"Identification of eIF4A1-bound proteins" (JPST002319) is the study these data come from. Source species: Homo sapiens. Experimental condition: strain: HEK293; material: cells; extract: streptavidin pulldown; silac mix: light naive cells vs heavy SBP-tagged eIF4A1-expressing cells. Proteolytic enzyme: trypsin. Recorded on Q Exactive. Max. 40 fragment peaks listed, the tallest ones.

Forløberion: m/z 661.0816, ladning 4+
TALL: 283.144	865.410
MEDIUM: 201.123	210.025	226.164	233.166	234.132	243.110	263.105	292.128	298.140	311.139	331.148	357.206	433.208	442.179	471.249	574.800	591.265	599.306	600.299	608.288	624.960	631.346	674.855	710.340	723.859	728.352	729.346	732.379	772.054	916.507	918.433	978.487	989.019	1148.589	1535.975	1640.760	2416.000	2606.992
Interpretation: FYQNNK[+8.0142]DFIDSLGLLHEQNMAK[+8.0142] (prob. 0.99)
PTMs: a heavy SILAC label on K6 and a heavy SILAC label on K22 | Theoretical neutral mass: 2640.2977 Da | Intensity explained: 69% | Cleavages seen: 12 of 21 | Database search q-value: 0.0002 | Species: Homo sapiens | Neutral mass: 2640.297 Da | Order not shown by the fragments: F1-Y2, Q3-I9, G13-L14, A21-K22
Peak assignments:
- 226.16: y2
- 357.21: y3
- 471.25: y4
- 599.31: y5
- 728.35: y6
- 865.41: y7
- 433.21: y7++
- 978.49: y8
- 1148.59: y10
- 574.80: y10++
- 631.35: y11++
- 674.86: y12++
- 732.38: y13++
- 311.14: b2
- 710.34: y6-H2O
- 723.86: y13-NH3++
- 283.14: a2
- 201.12: internal-SL
- 243.11: internal-QN
- 263.11: internal-DF
- 292.13: internal-YQ